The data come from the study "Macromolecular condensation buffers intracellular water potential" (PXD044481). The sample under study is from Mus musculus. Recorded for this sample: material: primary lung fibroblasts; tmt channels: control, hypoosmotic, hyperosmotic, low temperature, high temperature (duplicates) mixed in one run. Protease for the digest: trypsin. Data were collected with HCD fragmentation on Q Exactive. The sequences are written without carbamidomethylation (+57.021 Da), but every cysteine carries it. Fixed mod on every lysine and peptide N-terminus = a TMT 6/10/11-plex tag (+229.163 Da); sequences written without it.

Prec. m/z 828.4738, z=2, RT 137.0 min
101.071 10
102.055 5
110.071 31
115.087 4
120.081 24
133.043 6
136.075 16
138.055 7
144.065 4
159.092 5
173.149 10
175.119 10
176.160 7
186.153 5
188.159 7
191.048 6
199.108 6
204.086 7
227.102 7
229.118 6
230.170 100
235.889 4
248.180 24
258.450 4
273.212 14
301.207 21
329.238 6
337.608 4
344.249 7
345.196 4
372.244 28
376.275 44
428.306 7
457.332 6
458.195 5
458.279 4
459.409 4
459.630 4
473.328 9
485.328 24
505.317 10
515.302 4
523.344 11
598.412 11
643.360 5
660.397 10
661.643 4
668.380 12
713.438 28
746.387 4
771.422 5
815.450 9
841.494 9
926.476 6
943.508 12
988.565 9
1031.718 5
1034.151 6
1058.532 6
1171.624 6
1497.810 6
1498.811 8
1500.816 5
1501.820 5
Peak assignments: 101.071 is Q immonium, 102.055 is E immonium, 120.081 is F immonium, 136.075 is Y immonium, 229.118 is LD internal, 230.170 is tag ion, 273.212 is a1, 301.207 is b1, 344.249 is a2, 372.244 is b2, 376.275 is y1, 457.332 is a3, 485.328 is b3, 505.317 is y2, 598.412 is b4, 668.380 is y3, 713.438 is b5, 815.450 is y4, 841.494 is b6, 926.476 is y5-NH3, 943.508 is y5, 988.565 is b7, 1058.532 is y6, 1171.624 is y7
Top hit: AALLDQFYEK
Posterior probability: 0.99
Not ruled out: none found
Monoisotopic mass: 1654.9336 Da | Precursor error: -0.3 ppm | Intensity explained: 60% | Bonds covered: 9 of 9 | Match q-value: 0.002 | Species: Mus musculus | Specificity: one end was not made by the enzyme